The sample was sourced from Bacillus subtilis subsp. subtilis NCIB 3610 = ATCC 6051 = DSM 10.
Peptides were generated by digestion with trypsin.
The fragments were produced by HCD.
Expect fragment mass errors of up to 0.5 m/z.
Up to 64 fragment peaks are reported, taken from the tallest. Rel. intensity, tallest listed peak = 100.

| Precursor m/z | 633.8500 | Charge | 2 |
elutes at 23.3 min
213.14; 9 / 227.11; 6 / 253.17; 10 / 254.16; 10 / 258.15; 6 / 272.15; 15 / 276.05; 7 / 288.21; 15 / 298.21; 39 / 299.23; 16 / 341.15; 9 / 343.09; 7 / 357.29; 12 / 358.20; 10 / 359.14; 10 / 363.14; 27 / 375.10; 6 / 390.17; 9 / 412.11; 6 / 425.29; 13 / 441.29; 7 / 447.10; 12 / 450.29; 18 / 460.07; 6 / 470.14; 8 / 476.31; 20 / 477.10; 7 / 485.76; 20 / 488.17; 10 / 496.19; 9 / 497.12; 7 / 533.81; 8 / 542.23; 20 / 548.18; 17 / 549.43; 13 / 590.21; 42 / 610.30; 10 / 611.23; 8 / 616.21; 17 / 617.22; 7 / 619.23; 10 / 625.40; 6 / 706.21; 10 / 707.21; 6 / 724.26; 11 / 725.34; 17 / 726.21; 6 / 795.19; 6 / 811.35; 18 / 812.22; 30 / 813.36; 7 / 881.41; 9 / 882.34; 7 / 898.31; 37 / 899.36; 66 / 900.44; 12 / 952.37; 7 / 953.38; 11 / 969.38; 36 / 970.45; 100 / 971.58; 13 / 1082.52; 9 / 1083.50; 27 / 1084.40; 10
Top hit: ALIASSNNAHIR 99%
Modified residues: none
Formula: C53H91N19O17
Calculated monoisotopic mass: 1265.6840 Da
Error: +1.1 ppm
Species: Bacillus subtilis
Precursor neutral mass: 1265.685 Da
Order not fixed by the main ion series: A1-L2, I11-R12
Explained peaks:
213.14; 9 [n/a] / 227.11; 6 [n/a] / 253.17; 10 [n/a] / 254.16; 10 [n/a] / 258.15; 6 [n/a] / 272.15; 15 [n/a] / 276.05; 7 [n/a] / 288.21; 15 [y2] / 298.21; 39 [b3] / 299.23; 16 [n/a] / 341.15; 9 [a4] / 343.09; 7 [n/a] / 357.29; 12 [n/a] / 358.20; 10 [n/a] / 359.14; 10 [n/a] / 363.14; 27 [n/a] / 375.10; 6 [n/a] / 390.17; 9 [n/a] / 412.11; 6 [n/a] / 425.29; 13 [y3] / 441.29; 7 [n/a] / 447.10; 12 [n/a] / 450.29; 18 [n/a] / 460.07; 6 [n/a] / 470.14; 8 [n/a] / 476.31; 20 [n/a] / 477.10; 7 [n/a] / 485.76; 20 [n/a] / 488.17; 10 [n/a] / 496.19; 9 [y4] / 497.12; 7 [n/a] / 533.81; 8 [n/a] / 542.23; 20 [n/a] / 548.18; 17 [n/a] / 549.43; 13 [n/a] / 590.21; 42 [n/a] / 610.30; 10 [y5] / 611.23; 8 [n/a] / 616.21; 17 [n/a] / 617.22; 7 [n/a] / 619.23; 10 [n/a] / 625.40; 6 [n/a] / 706.21; 10 [n/a] / 707.21; 6 [n/a] / 724.26; 11 [y6] / 725.34; 17 [n/a] / 726.21; 6 [n/a] / 795.19; 6 [n/a] / 811.35; 18 [y7] / 812.22; 30 [n/a] / 813.36; 7 [n/a] / 881.41; 9 [y8-NH3] / 882.34; 7 [n/a] / 898.31; 37 [y8] / 899.36; 66 [n/a] / 900.44; 12 [n/a] / 952.37; 7 [y9-NH3] / 953.38; 11 [n/a] / 969.38; 36 [y9] / 970.45; 100 [n/a] / 971.58; 13 [n/a] / 1082.52; 9 [y10] / 1083.50; 27 [n/a] / 1084.40; 10 [n/a]